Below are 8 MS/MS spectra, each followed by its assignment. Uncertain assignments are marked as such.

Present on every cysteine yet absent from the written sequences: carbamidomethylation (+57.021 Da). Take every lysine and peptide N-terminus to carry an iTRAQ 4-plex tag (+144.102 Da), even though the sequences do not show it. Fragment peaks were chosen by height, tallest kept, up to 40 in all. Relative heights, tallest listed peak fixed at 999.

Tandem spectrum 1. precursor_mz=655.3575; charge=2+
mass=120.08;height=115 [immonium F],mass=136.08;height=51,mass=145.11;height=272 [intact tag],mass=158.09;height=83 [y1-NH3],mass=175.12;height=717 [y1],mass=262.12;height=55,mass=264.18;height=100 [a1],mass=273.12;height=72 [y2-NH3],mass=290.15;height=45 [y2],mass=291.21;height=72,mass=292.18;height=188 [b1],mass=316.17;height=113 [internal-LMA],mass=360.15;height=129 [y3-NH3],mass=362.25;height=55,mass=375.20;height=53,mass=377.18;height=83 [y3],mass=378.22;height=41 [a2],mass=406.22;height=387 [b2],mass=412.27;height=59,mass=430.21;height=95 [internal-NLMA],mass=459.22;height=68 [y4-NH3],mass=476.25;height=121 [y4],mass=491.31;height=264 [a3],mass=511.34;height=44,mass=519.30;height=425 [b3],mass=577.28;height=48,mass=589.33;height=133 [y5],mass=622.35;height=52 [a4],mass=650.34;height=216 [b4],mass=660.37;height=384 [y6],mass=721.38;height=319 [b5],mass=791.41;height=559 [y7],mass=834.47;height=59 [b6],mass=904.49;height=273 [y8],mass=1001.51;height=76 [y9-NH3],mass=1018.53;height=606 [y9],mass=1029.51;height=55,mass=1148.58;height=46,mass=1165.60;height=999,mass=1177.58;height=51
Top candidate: FNLMAIVSDR (confidence 99%)
Protein's organism: Mus musculus

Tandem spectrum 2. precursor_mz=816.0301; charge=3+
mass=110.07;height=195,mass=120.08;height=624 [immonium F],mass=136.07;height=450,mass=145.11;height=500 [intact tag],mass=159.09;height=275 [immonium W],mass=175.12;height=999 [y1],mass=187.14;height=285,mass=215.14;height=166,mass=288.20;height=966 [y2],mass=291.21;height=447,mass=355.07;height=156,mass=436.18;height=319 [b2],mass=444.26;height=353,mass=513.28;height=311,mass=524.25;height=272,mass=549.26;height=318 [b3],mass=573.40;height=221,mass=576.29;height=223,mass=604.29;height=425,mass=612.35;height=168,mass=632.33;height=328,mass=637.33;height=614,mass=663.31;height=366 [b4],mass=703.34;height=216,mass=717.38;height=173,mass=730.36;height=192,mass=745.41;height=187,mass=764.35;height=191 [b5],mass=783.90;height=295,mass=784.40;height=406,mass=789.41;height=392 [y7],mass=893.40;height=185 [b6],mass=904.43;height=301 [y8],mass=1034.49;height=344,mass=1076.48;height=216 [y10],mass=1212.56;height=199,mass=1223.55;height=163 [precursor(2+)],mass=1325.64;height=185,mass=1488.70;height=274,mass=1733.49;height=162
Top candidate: MCINTEW[Oxidation]GAFGDDGSLEDIR (confidence 99%)
Protein's organism: Mus musculus

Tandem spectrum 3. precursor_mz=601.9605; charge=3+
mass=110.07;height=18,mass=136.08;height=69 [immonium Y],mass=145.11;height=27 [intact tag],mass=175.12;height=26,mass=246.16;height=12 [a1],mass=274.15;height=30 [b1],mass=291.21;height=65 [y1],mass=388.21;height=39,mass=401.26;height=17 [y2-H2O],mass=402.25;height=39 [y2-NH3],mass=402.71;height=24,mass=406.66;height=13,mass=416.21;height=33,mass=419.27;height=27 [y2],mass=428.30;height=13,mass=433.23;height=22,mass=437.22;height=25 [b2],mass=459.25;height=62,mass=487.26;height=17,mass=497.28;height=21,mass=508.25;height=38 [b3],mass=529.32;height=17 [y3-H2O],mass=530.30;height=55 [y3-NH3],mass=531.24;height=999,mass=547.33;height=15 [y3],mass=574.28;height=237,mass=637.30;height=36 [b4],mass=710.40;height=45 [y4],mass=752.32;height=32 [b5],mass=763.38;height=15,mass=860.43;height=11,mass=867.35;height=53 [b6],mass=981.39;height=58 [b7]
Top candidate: EYAEDDNIYQQK (confidence 99%)
Protein's organism: Mus musculus

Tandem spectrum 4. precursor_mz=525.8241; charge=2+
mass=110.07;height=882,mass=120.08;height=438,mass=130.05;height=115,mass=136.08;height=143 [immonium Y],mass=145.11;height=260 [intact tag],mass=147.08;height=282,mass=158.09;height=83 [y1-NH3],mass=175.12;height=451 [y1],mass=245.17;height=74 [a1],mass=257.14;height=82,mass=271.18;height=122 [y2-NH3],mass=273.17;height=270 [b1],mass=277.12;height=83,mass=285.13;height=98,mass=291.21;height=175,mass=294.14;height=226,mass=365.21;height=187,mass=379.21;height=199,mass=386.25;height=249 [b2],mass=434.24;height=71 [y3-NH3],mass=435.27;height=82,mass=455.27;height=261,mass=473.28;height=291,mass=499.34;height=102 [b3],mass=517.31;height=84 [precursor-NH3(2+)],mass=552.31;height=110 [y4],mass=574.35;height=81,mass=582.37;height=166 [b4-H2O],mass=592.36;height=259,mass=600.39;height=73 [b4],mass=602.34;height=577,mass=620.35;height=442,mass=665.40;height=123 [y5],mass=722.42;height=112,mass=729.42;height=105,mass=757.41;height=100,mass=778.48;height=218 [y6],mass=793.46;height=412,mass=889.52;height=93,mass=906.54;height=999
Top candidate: QLLTYIR (confidence 80%)

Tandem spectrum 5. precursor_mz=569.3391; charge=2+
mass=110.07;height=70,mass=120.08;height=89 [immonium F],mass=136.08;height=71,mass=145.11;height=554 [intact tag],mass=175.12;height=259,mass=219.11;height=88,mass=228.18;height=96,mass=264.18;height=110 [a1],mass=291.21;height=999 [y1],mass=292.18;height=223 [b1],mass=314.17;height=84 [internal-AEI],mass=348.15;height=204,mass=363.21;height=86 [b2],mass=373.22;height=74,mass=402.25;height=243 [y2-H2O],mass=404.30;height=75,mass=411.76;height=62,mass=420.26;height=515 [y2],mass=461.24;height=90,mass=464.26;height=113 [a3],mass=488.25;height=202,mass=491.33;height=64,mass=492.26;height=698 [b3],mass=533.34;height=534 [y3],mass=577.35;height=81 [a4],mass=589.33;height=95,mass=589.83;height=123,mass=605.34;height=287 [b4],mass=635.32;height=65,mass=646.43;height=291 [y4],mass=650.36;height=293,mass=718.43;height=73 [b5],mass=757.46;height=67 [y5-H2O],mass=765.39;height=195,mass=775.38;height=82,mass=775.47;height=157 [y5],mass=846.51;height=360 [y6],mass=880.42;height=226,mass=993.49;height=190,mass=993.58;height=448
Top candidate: FAEIIEK (confidence 99%)
Protein's organism: Mus musculus

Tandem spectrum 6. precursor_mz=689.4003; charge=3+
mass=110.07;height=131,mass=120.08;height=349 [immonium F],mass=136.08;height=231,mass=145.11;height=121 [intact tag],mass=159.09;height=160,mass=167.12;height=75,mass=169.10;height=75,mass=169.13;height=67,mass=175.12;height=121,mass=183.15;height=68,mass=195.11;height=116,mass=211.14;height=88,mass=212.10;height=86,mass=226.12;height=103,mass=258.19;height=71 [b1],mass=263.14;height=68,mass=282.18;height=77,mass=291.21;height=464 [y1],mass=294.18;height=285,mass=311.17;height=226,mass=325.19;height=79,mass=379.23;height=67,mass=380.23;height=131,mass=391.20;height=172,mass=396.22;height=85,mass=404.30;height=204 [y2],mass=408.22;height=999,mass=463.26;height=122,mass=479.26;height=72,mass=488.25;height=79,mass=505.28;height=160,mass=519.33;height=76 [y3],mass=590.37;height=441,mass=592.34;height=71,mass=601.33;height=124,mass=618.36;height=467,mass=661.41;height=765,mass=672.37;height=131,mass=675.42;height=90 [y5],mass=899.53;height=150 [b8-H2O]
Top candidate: LILTSSASVVFEGVDIK (confidence 90%)
Protein's organism: Mus musculus

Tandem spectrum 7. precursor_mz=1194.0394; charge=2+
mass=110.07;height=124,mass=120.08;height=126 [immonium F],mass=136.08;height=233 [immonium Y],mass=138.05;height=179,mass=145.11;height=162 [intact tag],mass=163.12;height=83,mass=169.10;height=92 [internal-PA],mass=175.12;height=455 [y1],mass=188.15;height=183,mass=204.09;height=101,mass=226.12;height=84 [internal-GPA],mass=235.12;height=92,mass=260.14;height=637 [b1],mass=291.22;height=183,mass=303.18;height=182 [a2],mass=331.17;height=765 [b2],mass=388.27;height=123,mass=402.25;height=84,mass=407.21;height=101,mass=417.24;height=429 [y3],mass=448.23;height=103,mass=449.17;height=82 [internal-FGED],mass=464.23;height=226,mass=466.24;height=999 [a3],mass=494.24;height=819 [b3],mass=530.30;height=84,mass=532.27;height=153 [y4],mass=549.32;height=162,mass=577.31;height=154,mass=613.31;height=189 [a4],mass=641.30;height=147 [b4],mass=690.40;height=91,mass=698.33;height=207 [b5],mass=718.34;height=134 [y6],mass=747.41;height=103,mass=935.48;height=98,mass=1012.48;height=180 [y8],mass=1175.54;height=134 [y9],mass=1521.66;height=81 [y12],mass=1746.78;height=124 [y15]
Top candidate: DAYFGPASMQYFFGEDLER (confidence 99%)
Protein's organism: Mus musculus

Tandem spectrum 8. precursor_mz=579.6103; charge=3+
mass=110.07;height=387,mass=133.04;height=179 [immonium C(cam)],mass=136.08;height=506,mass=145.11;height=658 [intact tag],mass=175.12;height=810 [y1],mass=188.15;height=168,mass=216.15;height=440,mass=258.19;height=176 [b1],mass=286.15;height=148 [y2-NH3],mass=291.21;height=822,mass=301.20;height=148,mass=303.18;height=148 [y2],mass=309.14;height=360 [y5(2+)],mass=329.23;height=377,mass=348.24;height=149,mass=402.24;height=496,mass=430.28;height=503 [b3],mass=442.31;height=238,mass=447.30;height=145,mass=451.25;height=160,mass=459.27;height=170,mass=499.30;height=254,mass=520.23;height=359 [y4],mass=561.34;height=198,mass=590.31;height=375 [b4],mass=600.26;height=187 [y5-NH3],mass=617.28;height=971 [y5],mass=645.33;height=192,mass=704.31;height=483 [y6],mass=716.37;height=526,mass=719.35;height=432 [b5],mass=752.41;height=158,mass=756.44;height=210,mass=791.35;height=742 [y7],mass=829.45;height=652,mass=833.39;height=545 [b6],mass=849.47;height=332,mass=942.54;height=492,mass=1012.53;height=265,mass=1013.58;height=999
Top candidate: ITACENLSSPGCQR (confidence 99%)
Protein's organism: Mus musculus

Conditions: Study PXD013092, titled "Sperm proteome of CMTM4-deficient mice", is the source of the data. Sample: Mus musculus. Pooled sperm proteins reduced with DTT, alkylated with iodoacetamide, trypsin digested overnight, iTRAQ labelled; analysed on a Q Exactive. Recorded for this sample: material: sperm; itraq mix: Cmtm4 knockout and wild type. The proteins underwent trypsin digestion. Source instrument: Q Exactive.